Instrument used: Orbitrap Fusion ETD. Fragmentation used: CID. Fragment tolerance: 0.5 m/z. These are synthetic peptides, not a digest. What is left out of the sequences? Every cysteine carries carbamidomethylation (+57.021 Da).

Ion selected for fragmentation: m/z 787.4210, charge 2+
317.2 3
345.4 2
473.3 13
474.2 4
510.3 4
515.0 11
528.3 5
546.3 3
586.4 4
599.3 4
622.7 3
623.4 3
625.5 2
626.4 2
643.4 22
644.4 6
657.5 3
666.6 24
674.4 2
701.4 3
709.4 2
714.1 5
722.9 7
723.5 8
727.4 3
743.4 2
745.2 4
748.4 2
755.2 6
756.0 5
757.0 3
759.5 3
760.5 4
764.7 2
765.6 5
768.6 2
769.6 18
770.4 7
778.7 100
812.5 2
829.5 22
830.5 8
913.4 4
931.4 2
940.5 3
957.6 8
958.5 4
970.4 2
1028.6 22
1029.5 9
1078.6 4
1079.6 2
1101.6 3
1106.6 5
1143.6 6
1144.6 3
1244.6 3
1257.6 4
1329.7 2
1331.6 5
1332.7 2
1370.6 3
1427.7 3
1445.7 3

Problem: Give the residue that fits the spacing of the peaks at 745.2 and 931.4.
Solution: The gap is 186.2, which matches tryptophan (W), residue mass 186.1.

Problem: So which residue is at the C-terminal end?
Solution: K (lysine).

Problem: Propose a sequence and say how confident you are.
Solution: ELSTDAQWGIRLGK (very strong, 99%)

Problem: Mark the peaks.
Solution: 317.2: y3 | 473.3: y4 | 586.4: y5 | 643.4: y6 | 829.5: y7 | 957.6: y8 | 1028.6: y9 | 515.0: y9++ | 1143.6: y10 | 1244.6: y11 | 1331.6: y12 | 666.6: y12++ | 722.9: y13++ | 546.3: b5 | 745.2: b7 | 931.4: b8 | 1101.6: b10 | 1257.6: b11 | 1370.6: b12 | 625.5: y6-H2O | 812.5: y7-NH3 | 940.5: y8-NH3 | 528.3: b5-H2O | 599.3: b6-H2O | 727.4: b7-H2O | 913.4: b8-H2O | 970.4: b9-H2O | 778.7: prec-H2O++ | 474.2: y4 isotope | 644.4: y6 isotope | 830.5: y7 isotope | 958.5: y8 isotope | 1029.5: y9 isotope | 1144.6: y10 isotope | 1332.7: y12 isotope

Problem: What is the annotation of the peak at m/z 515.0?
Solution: Peak m/z 515.0 -> y9++: the last 9 residues (AQWGIRLGK), charge 2+.

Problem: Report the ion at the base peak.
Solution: Ion prec-H2O++ is the peak at m/z 778.7: the whole peptide after loss of water.